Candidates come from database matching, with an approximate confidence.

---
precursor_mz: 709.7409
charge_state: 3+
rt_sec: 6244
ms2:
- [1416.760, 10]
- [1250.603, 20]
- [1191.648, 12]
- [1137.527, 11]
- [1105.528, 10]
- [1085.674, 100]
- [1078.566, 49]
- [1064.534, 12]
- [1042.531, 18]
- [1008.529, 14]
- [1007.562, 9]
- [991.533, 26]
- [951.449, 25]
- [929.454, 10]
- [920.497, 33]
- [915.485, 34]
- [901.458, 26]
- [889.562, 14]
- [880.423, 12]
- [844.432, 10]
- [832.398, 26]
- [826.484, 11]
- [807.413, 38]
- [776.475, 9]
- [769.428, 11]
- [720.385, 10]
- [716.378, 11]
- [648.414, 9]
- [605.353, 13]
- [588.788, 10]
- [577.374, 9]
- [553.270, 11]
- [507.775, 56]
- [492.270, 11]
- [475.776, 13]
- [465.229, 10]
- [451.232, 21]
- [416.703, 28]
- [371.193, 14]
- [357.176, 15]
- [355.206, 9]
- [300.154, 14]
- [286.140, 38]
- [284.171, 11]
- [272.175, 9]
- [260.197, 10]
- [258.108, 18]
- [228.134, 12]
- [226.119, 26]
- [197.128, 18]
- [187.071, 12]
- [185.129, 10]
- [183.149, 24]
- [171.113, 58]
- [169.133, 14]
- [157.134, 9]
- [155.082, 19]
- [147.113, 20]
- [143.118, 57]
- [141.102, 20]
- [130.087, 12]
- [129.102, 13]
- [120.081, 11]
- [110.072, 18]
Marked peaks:
147.113  y1
260.197  y2
577.374  y5
648.414  y6
1085.674  y10
1007.562  y19^2
171.113  b2
228.134  b3
832.398  b8
416.703  b8^2
929.454  b9
465.229  b9^2
1042.531  b10
129.102  y1-H2O
130.087  y1-NH3
143.118  a2
901.458  a9
120.081  Imm-F
ID: IGGATERM[+15.9949]PIPVIQAFGILK
Posterior probability: 99%
PTMs: oxidation on M8
Monoisotopic mass: 2126.1922 Da
Precursor mass error: +4.1 ppm
Intensity explained: 35%
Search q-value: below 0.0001
Protein's organism: Mus musculus
Measured neutral mass: 2126.201 Da
Order taken from the database: A4-M8, P11-Q14, F16-I18
Another precursor seems to contribute: VADALASAAGHLDDLPGALSALSDLHAHK [z=4] - y2 284.171, b3 286.140, y3 355.206, b4 357.176, y4 492.270, y5 605.353, y7 807.413, y8 920.497, y9 991.533, y10 1078.566, y11 1191.648, y14 1416.760

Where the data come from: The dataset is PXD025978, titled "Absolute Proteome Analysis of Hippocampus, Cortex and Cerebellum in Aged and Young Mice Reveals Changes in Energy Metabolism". The origin of the sample is Mus musculus. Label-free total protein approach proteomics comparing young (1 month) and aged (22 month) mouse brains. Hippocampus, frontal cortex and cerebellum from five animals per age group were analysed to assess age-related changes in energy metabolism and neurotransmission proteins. Recorded for this sample: strain: C57BL/10J; extract: SDS lysate, MED FASP LysC and trypsin digest. Digestion of the proteins employed trypsin. Spectra were acquired by HCD fragmentation; the instrument was Q Exactive HF.